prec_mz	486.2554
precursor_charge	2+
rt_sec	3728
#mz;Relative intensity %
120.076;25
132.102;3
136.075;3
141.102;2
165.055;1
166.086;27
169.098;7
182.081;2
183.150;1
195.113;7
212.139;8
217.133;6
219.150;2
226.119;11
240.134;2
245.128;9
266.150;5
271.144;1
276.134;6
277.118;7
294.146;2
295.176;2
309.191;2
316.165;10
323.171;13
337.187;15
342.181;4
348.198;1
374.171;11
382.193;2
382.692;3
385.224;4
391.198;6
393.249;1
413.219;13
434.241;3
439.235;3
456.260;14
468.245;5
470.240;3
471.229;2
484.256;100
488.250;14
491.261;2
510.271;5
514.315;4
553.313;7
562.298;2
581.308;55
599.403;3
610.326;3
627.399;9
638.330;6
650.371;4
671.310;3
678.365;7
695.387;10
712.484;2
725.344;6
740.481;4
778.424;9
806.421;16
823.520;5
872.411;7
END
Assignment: FPAPAPPQF (0.98)
Mods: none | Molecular formula: C49H66N10O11 | Calculated mass: 970.4913 Da | Matched intensity: 74% | Cleavages seen: 7 of 8 | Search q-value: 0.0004 | Protein: Sterol regulatory element-binding protein 1 (SREBF1, P36956) | Protein's organism: Homo sapiens | Order not fixed by the main ion series: F1-P2
Peak annotations: 141.102 = int PA-CO; 166.086 = y1; 169.098 = int PA; 195.113 = int PP; 217.133 = a2; 226.119 = int PQ; 240.134 = int APA; 245.128 = b2; 266.150 = int PAP; 276.134 = y2-H2O; 277.118 = y2-NH3; 294.146 = y2; 316.165 = b3; 323.171 = int PPQ; 337.187 = int PAPA; 374.171 = y3-NH3; 385.224 = a4; 391.198 = y3; 413.219 = b4; 434.241 = int PAPAP; 456.260 = a5; 470.240 = y4-H2O; 471.229 = y4-NH3; 484.256 = b5; 488.250 = y4; 491.261 = int PAPPQ; 553.313 = a6; 581.308 = b6; 650.371 = a7; 678.365 = b7; 778.424 = a8; 806.421 = b8

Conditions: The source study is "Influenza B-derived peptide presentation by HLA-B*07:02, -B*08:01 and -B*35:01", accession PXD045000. Material from Homo sapiens was analysed. Recorded for this sample: strain: C1R.B*35:01; material: B-lymphoblastoid cells; genotype: transfected with HLA-B*35:01; treatment: uninfected; extract: HLA class I peptides immunopurified with W6/32 antibody; fraction: pool 2. Sample preparation did not include digestion with a protease. The mass spectrometer was Q Exactive.